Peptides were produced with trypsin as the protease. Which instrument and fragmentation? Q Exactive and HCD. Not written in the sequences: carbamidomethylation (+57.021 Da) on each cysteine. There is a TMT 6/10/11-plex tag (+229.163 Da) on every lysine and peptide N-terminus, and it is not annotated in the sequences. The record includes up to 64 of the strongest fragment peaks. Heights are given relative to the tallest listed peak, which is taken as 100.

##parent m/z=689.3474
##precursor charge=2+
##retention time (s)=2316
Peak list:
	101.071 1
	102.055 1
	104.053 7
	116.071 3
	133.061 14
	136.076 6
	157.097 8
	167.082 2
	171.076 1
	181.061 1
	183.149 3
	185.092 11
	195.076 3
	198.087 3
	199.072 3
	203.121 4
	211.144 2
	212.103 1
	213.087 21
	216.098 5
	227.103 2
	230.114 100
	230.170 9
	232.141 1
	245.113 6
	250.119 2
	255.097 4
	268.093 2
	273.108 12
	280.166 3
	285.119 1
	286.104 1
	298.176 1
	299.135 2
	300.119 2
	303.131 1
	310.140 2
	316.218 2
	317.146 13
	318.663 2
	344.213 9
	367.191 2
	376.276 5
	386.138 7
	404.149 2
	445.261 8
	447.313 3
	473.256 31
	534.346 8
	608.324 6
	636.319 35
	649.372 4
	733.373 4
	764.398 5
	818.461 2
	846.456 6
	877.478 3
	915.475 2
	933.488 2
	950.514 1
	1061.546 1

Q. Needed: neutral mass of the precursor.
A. M = (m/z − 1.00728) × 2 = 1376.680 Da.

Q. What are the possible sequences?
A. NEYPLSQSPN
Match confidence: 99%

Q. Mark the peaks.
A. {"immonium Q": 101.071, "immonium E": 102.055, "y1": 133.061, "immonium Y": 136.076, "internal SP-CO": 157.097, "internal SP-H2O": 167.082, "internal PL-CO": 183.149, "internal SP": 185.092, "internal SQ-H2O": 198.087, "internal PL": 211.144, "y2-H2O": 212.103, "y2-NH3": 213.087, "internal SQ": 216.098, "y2": 230.114, "tag ion": 230.170, "internal PLS-H2O": 280.166, "internal SQS-H2O": 285.119, "internal PLS": 298.176, "y3-H2O": 299.135, "y3-NH3": 300.119, "internal SQS": 303.131, "a1": 316.218, "y3": 317.146, "b1": 344.213, "a2": 445.261, "b2": 473.256, "a3": 608.324, "b3": 636.319, "b4": 733.373, "a5": 818.461, "b5": 846.456, "b6-H2O": 915.475, "b6": 933.488, "b7": 1061.546}

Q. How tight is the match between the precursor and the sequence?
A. The m/z should be 689.3460 in theory, so the error is +2.0 ppm.

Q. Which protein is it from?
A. Titin (Ttn, A2ASS6), residues 7851 to 7860.

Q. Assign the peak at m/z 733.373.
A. m/z 733.373 is assigned as b4, that is, the first 4 residues (NEYP), charge 1+.

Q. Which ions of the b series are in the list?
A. b1, b2, b3, b4, b5, b6 and b7.